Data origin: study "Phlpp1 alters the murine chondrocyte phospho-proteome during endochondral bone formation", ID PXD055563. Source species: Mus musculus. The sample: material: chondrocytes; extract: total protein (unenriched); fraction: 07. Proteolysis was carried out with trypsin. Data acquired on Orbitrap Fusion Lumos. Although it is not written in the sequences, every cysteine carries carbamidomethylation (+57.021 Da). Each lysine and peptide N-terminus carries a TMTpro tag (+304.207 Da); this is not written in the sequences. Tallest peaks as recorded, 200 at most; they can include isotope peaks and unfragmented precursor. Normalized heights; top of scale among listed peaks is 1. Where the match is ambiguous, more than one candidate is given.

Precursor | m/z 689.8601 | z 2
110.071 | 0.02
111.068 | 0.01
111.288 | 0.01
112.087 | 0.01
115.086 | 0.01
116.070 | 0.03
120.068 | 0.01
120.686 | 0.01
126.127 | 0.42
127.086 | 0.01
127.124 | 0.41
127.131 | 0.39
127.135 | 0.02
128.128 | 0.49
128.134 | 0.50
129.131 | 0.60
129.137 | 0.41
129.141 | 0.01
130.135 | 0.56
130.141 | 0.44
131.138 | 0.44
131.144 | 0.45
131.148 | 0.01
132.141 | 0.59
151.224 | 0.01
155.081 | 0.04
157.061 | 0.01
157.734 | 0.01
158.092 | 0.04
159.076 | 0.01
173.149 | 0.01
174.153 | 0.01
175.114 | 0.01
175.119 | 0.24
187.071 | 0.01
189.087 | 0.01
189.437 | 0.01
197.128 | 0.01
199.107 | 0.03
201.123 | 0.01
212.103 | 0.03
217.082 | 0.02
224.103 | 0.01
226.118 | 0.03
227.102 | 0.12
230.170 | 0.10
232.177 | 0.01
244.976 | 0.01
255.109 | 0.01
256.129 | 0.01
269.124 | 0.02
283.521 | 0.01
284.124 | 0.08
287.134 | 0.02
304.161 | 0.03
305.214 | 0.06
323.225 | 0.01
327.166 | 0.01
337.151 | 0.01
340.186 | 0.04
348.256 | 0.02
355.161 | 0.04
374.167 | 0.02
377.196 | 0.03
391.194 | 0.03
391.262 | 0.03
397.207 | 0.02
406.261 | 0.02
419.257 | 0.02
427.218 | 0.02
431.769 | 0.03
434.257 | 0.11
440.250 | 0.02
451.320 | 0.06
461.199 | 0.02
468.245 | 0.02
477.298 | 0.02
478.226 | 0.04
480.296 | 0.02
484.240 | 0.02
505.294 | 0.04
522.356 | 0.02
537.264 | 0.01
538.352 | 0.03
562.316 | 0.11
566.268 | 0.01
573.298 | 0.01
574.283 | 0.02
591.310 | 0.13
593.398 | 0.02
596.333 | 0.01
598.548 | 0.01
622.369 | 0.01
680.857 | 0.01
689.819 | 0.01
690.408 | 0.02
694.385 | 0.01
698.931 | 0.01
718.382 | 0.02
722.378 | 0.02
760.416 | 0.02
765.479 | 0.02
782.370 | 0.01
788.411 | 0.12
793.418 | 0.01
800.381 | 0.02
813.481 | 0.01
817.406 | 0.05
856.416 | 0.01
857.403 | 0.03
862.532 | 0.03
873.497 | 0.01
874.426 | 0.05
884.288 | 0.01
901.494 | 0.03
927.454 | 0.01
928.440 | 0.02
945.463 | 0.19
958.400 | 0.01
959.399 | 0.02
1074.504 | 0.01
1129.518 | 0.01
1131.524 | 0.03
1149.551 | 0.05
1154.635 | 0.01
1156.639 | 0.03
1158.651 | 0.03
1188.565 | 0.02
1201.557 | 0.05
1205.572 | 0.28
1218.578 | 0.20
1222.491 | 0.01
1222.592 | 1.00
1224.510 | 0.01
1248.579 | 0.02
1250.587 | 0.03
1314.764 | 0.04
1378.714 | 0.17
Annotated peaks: 129.131: tag reporter, 132.141: tag reporter, 130.135: tag reporter, 128.134: tag reporter, 128.128: tag reporter, 131.144: tag reporter, 131.138: tag reporter, 130.141: tag reporter, 126.127: tag reporter, 129.137: tag reporter, 127.124: tag reporter, 127.131: tag reporter, 175.119: y1, 945.463: y9, 1378.714: parent, 591.310: y5, 788.411: b5, 562.316: b3, 434.257: b1, 284.124: int GPE, 305.214: cleaved tag, 874.426: y8, 817.406: y7, 505.294: b2, 158.092: y1-NH3, 340.186: int PEL, 355.161: int AGPE, 478.226: y4, 304.161: y2, 391.194: y3, 226.118: int AGP, 901.494: b6, 857.403: y8-NH3, 374.167: y3-NH3, 760.416: a5, 574.283: y5-NH3, 406.261: a1, 461.199: y4-NH3, 800.381: y7-NH3, 397.207: int GPEL, 427.218: int PELS, 287.134: y2-NH3, 928.440: y9-NH3, 127.135: tag reporter, 477.298: a2, 873.497: a6, 573.298: y5-H2O, 927.454: y9-H2O, 680.857: parent-H2O^2+, 112.087: imm(R-NH3), 856.416: y8-H2O, 129.141: tag reporter, 131.148: tag reporter
Putative peptide: EAGPELSSER
Confidence in the match: near certain
Monoisotopic mass: 1377.7061 Da
Precursor mass error: -0.3 ppm
Backbone bonds with an ion: 8 of 9
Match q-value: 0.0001
From protein: Rho guanine nucleotide exchange factor 40 (Arhgef40, Q3UPH7)
Residues: 1222-1231
Organism: Mus musculus
Order not shown by the fragments: P4-E5